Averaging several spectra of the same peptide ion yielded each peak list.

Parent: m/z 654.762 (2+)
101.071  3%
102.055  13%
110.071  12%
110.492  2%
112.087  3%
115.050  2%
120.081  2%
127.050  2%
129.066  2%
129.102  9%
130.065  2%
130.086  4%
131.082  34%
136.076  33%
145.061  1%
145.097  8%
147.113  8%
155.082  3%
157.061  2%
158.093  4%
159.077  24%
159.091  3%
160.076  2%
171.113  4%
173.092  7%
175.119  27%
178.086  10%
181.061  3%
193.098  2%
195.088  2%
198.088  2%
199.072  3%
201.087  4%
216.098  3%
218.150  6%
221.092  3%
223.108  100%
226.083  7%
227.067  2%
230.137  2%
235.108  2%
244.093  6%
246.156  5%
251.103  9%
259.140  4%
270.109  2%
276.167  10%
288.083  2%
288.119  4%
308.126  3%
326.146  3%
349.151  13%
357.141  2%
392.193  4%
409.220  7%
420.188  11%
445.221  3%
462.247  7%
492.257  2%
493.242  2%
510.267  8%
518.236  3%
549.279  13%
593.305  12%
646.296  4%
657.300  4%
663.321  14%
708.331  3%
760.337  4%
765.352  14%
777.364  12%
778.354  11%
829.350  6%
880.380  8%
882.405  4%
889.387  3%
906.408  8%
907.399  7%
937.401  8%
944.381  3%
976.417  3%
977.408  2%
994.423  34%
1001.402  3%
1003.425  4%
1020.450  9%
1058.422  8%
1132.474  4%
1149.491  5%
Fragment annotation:
175.119 y(1) +R
246.156 y(2) +A
409.220 y(3) +Y
510.267 y(4) +T
657.300 y(5) +M[Oxidation]
829.350 y(7) +GD
944.381 y(8) +N[Deamidated]
1001.402 y(9) +G
1058.422 y(10) +G
251.103 b(2) +SY
308.126 b(3) +G
158.093 y(1)-NH3
392.193 y(3)-NH3
492.257 y(4)-H2O
493.242 y(4)-NH3
593.305 y(5)-CH4SO
708.331 y(6)-CH4SO
765.352 y(7)-CH4SO
880.380 y(8)-CH4SO
937.401 y(9)-CH4SO
994.423 y(10)-CH4SO
223.108 a(2)
288.083 internal N[Deamidated]GD
112.087 Imm-R-NH3
136.076 Imm-Y
Putative peptide: SYGGN[Deamidated]GDM[Oxidation]TYAR (0.99)
PTMs: deamidation on N5 and oxidation on M8; Explained intensity: 46%; Bonds covered: 9 of 11

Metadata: Taxonomy: Escherichia coli. The method of fragmentation was HCD.